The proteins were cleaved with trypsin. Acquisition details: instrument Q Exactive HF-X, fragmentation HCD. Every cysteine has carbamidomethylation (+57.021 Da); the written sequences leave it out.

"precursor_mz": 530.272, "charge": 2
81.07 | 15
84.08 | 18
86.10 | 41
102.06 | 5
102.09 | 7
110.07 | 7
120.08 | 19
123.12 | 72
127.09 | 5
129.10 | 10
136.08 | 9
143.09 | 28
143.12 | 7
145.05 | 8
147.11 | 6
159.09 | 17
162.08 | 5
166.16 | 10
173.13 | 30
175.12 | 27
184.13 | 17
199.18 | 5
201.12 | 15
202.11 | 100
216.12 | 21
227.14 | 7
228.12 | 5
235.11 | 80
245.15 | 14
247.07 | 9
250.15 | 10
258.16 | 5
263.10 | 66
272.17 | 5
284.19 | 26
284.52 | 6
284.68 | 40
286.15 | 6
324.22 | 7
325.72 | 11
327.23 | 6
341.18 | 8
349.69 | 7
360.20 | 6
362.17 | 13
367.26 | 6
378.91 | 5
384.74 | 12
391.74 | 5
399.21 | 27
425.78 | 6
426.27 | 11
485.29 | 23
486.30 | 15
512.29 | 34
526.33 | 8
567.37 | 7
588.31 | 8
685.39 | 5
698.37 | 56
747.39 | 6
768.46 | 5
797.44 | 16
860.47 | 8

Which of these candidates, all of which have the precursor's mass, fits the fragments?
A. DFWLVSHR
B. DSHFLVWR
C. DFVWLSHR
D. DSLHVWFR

C

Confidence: confident
Fragment ions:
| m/z | ion |
|---|---|
| 175.12 | y1 |
| 399.21 | y3 |
| 512.29 | y4 |
| 698.37 | y5 |
| 349.69 | y5^2+ |
| 797.44 | y6 |
| 263.10 | b2 |
| 362.17 | b3 |
| 341.18 | y5-NH3^2+ |
| 235.11 | a2 |
| 86.10 | immonium L/I |
| 110.07 | immonium H |
| 120.08 | immonium F |
| 159.09 | immonium W |